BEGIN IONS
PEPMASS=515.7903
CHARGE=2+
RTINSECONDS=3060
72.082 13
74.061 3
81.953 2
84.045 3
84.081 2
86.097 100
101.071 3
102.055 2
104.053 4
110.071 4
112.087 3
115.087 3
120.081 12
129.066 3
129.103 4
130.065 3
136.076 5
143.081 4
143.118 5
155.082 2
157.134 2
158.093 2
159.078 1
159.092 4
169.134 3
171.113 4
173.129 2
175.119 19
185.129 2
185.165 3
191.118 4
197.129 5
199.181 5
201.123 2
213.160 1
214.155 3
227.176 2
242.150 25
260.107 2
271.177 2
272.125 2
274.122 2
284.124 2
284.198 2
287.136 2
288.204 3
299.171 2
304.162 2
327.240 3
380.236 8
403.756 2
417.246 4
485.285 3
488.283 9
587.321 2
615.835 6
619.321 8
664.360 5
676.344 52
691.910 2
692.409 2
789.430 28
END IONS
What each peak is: y1 175.119, y2 304.162, y3 417.246, y4 488.283, y5 619.321, y6 676.344, y7 789.430, b2 129.066, b3 242.150, y1-17 158.093, y2-17 287.136, a2 101.071, a3 214.155, internal-GI-28 143.118, internal-AL-28 157.134, internal-GI 171.113, internal-AL 185.129, internal-IL-28 199.181, internal-IL 227.176, internal-GMA 260.107, internal-GIL 284.198, E-18 immonium 84.045, L/I immonium 86.097, E immonium 102.055, M immonium 104.053, R-17 immonium 112.087
Top hit: AGILGMALER (very high, 99%)
Modifications: none
Intensity explained: 70%
Organism: Frankia alni
Stretches of unproven order: A1-G2

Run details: Biological source: Frankia alni ACN14a. Sample conditions: strain: ACN14a. Peptides were produced with trypsin as the protease. Tandem mass spectra were obtained on Q Exactive.